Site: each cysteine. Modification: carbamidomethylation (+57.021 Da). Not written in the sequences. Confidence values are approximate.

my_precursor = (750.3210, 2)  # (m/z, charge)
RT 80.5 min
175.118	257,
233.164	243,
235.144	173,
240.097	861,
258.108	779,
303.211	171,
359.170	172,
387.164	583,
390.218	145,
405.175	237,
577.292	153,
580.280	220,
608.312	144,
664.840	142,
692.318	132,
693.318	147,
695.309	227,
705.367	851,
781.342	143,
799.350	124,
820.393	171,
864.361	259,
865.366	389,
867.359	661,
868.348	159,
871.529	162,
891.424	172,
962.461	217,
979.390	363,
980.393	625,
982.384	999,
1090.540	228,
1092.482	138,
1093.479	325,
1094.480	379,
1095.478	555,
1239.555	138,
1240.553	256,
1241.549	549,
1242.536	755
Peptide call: EQFLDGDDW[Trp->Kynurenin]TNR, probability 85%
Calculated monoisotopic mass: 1498.6325 Da | Precursor mass error: -3.3 ppm | Share of listed intensity explained: 46% | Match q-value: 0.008
Fragment ions: 175.12: y1, 580.28: y4, 695.31: y5, 867.36: y7, 982.38: y8, 1095.48: y9, 1242.54: y10, 258.11: b2, 405.18: b3, 240.10: b2-H2O, 387.16: b3-H2O

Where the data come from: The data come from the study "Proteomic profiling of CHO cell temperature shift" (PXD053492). The sample originates from Cricetulus griseus. Conditions of this sample: strain: CHO-K1 (monoclonal antibody producing); material: cells; medium: SFM-II; treatment: 37 °C (no shift). Digest: trypsin. Instrument: Orbitrap Eclipse; fragmentation: HCD.